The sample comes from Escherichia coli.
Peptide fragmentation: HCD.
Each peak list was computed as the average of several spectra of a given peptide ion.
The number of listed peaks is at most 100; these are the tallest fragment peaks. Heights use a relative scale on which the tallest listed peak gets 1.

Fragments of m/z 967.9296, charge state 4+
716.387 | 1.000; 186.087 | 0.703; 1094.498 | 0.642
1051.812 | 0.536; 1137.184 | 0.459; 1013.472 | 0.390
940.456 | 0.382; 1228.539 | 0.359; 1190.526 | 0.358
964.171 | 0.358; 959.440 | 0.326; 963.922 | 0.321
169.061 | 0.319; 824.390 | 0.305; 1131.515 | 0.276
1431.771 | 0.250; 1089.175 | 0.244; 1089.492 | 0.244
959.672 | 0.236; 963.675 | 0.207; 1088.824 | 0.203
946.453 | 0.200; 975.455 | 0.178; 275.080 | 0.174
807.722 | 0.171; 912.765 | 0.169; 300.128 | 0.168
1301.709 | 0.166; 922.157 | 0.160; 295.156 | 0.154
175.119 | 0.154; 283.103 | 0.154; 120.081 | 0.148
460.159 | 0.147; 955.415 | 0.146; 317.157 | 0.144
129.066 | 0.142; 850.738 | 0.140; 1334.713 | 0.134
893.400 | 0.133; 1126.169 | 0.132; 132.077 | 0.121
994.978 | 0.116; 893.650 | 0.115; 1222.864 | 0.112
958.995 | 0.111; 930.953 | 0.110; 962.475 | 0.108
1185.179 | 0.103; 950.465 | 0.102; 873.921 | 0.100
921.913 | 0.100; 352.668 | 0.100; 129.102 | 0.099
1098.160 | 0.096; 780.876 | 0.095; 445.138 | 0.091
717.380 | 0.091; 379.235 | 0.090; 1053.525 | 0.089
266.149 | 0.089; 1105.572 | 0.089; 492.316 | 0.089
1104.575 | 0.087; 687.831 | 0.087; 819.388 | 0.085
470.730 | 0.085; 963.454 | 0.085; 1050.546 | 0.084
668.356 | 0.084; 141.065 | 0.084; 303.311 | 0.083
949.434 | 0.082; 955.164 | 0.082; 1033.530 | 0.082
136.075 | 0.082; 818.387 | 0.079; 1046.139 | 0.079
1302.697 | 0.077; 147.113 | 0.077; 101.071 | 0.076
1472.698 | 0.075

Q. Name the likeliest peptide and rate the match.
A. GQNC[+57.0215]QQDNSTWERFEQNVSWSLGALNDDERER (0.99)

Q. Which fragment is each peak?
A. 101.071 -> Q immonium | 120.081 -> F immonium | 129.066 -> internal GA | 169.061 -> b2-NH3 | 175.119 -> y1 | 186.087 -> b2 | 275.080 -> internal NC[+57.0215] | 283.103 -> b3-NH3 | 295.156 -> y4(2+) | 300.128 -> b3 | 352.668 -> y5(2+) | 460.159 -> b4 | 687.831 -> y12(2+) | 780.876 -> y13(2+) | 807.722 -> y20(3+) | 824.390 -> y14(2+) | 850.738 -> y21(3+) | 873.921 -> y15(2+) | 912.765 -> y22(3+) | 930.953 -> y16(2+) | 946.453 -> y23(3+) | 963.675 -> parent-NH3(4+) | 963.922 -> parent-NH3(4+)+i | 964.171 -> parent-NH3(4+)+2i | 975.455 -> y24(3+) | 994.978 -> y17(2+) | 1013.472 -> y25(3+) | 1051.812 -> y26(3+) | 1094.498 -> y27(3+) | 1137.184 -> y28(3+) | 1190.526 -> y29(3+) | 1228.539 -> y30(3+)

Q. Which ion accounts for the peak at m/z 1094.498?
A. That peak, m/z 1094.498, is y27(3+): the last 27 residues (QDNSTWERFEQNVSWSLGALNDDERER), charge 3+.

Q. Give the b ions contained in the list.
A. b2, b3 and b4.